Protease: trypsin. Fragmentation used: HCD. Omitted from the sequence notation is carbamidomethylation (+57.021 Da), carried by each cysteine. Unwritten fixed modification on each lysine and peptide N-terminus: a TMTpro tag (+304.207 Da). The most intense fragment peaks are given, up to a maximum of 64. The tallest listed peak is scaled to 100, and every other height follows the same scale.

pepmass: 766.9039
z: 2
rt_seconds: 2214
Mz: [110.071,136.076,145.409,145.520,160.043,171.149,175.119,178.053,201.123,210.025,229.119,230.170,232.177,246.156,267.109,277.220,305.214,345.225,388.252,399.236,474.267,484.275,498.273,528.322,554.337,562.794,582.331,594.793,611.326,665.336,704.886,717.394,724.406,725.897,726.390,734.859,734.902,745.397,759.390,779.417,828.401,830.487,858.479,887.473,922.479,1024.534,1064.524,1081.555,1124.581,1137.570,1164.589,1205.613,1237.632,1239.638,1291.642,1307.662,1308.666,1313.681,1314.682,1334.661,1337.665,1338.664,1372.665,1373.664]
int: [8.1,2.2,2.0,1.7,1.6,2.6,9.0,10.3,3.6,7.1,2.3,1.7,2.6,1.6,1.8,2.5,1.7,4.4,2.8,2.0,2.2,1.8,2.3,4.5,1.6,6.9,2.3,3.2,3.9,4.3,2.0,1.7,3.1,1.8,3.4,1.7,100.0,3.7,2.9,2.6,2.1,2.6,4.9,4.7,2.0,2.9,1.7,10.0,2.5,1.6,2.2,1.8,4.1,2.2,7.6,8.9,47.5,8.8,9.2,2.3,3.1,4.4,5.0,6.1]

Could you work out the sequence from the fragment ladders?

The precursor ion (m/z 766.9039, charge 2+) has a neutral mass of 1531.793 Da.

y series from the C-terminal end, starting value H2O + H+ (19.018):
y1 175.119: +156.101 = R
y2 246.156: +71.037 = A
y3 345.225: +99.069 = V
y4 474.267: +129.042 = E
y5 611.326: +137.059 = H
y6 724.406: +113.080 = L/I
y7 887.473: +163.067 = Y
y8 1024.534: +137.061 = H
y9 1081.555: +57.021 = G
MH+ minus the last y ion: 451.25 = M(+15.99) with the terminal +304.21

Answer: the peptide is M(ox)GHYLHEVAR, with calculated mass 1531.789 Da. Note that the steps do not separate L from I.

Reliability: confident, 99%
Interpreted peaks: 110.07 [imm(H)], 136.08 [imm(Y)], 175.12 [y1], 246.16 [y2], 305.21 [whole tag], 345.23 [y3], 474.27 [y4], 582.33 [b3-64], 594.79 [b7(2+)], 611.33 [y5], 724.41 [y6], 734.90 [precursor-64(2+)], 745.40 [b4-64], 858.48 [b5-64], 887.47 [y7], 922.48 [b5], 1024.53 [y8], 1064.52 [y9-17], 1081.56 [y9], 1124.58 [b7-64]